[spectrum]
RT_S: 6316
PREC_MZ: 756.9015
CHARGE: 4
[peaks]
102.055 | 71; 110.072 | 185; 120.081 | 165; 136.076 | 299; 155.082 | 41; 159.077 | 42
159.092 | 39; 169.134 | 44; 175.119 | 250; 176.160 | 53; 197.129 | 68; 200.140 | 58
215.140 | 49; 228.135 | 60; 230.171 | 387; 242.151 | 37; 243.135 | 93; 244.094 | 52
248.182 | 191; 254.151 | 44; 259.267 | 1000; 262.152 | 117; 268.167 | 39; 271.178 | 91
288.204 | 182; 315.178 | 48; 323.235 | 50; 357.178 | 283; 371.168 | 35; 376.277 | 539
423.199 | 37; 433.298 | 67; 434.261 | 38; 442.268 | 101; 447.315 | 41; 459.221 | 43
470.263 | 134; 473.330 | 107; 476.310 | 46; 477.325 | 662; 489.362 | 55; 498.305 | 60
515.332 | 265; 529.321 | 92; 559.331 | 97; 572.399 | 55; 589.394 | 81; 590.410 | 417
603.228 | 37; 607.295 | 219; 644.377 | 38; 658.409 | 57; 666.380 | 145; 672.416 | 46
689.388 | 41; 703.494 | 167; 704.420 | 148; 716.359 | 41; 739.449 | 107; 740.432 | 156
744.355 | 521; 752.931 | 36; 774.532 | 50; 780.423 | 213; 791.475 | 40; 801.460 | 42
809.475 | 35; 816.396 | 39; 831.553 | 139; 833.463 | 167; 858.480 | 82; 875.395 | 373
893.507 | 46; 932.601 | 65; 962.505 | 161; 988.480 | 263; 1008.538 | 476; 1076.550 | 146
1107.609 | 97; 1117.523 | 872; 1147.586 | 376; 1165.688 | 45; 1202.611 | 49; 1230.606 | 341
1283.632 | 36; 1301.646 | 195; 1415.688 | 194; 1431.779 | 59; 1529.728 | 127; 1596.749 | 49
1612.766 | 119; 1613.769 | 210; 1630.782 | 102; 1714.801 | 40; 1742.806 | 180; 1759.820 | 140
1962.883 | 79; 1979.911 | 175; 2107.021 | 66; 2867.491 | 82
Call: (tmt)-DFDHMLEIANNTEYGLTGALLTK(tmt) [very strong]
Modified residues: a TMT 6/10/11-plex tag on the N-terminus and a TMT 6/10/11-plex tag on K23
Elemental formula: C129[13C]8H216N30[15N]2O42S
Calculated mass: 3023.5680 Da
Precursor error: +2.9 ppm
Explained intensity: 52%
Cleavages seen: 19 of 22
Precursor neutral mass: 3023.577 Da
Residues whose order the peaks leave open: D1-D3, Y14-G15
Explained peaks: 102.055 imm(E), 110.072 imm(H), 120.081 imm(F), 136.076 imm(Y), 159.077 internal TG, 197.129 internal LT-H2O, 215.140 internal LT, 230.171 tag ion, 242.151 internal GAL, 243.135 internal LE, 376.277 y1, 477.325 y2, 572.399 y3-H2O, 590.410 y3, 607.295 b3, 703.494 y4, 716.359 a4, 744.355 b4, 774.532 y5, 831.553 y6, 875.395 b5, 932.601 y7, 988.480 b6, 1117.523 b7, 1202.611 a8, 1230.606 b8, 1283.632 b9-H2O, 1301.646 b9, 1415.688 b10, 1529.728 b11, 1612.766 b12-H2O, 1613.769 b12-H2O isotope, 1630.782 b12, 1742.806 b13-NH3, 1759.820 b13, 1962.883 b15-NH3, 1979.911 b15

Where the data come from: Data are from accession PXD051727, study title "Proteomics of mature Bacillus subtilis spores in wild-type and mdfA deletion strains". The sample is from Bacillus subtilis PY79. Experimental condition: strain: PY79; material: mature spores; extract: high pH reversed-phase peptide fraction; fraction: 5. The proteins were cleaved with trypsin. Run on Orbitrap Fusion.